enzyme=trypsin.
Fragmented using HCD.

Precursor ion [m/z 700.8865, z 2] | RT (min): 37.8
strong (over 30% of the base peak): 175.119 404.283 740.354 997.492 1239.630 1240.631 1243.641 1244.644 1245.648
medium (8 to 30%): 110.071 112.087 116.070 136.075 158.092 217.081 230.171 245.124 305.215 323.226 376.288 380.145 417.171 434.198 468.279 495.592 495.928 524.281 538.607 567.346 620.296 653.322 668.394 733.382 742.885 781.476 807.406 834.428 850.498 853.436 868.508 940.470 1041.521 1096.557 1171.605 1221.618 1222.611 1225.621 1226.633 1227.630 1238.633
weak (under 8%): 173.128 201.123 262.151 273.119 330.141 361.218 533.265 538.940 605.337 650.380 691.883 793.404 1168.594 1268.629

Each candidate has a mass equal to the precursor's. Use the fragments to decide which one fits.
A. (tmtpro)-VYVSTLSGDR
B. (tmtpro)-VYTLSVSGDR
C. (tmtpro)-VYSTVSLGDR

B = (tmtpro)-VYTLSVSGDR. Number of matched b and y ions: 6 for A, 12 for B and 5 for C.

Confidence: near certain, 99%
Peak annotations: y1 (175.119), y9 (997.492), b1 (404.283), immonium Y (136.075), b3 (668.394), tag ion (305.215), y1-NH3 (158.092), a1 (376.288), b2 (567.346), y8 (834.428), b5 (868.508), b5-H2O (850.498), y4-NH3 (417.171), b4 (781.476), y7 (733.382), immonium R-NH3 (112.087), y4 (434.198), y6 (620.296), y2-NH3 (273.119), y3-NH3 (330.141), y5 (533.265), precursor-H2O++ (691.883), b3-H2O (650.380)